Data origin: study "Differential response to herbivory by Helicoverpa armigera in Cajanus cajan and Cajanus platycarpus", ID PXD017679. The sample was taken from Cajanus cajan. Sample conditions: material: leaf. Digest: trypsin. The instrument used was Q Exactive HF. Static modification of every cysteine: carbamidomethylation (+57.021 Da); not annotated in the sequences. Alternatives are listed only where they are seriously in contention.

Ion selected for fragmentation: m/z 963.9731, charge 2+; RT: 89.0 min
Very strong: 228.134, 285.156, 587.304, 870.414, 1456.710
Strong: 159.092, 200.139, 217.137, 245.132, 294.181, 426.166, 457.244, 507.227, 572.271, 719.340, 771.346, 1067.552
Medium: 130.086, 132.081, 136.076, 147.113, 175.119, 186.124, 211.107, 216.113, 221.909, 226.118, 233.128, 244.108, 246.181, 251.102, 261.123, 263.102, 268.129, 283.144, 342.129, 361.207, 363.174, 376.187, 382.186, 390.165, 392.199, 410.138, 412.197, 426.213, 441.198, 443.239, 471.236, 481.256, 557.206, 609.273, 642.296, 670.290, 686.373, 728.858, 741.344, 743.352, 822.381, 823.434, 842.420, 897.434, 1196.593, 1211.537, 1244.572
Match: NLGWPYEPFHVPEDVK
Assignment confidence: very strong, 99%
Competing matches: none close
PTMs: none
Molecular formula: C92H127N21O25
Share of listed intensity explained: 55%
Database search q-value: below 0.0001
Order not shown by the fragments: N1-L2, P5-Y6, P8-F9, P12-E13
Assignments:
130.086 → y1-NH3
136.076 → imm Y
147.113 → y1
159.092 → imm W
200.139 → a2
211.107 → b2-NH3
216.113 → internal-GW-CO
228.134 → b2
233.128 → internal-PY-CO
244.108 → internal-GW
246.181 → y2
261.123 → internal-PY
268.129 → b3-NH3
285.156 → b3
342.129 → internal-PED
361.207 → y3
382.186 → internal-PFH
390.165 → internal-PYE
441.198 → internal-VPED
443.239 → a4
471.236 → b4
481.256 → internal-PFHV
587.304 → y5
686.373 → y6
728.858 → y12(2+)
771.346 → internal-PYEPFH
823.434 → y7
1067.552 → y9
1196.593 → y10
1456.710 → y12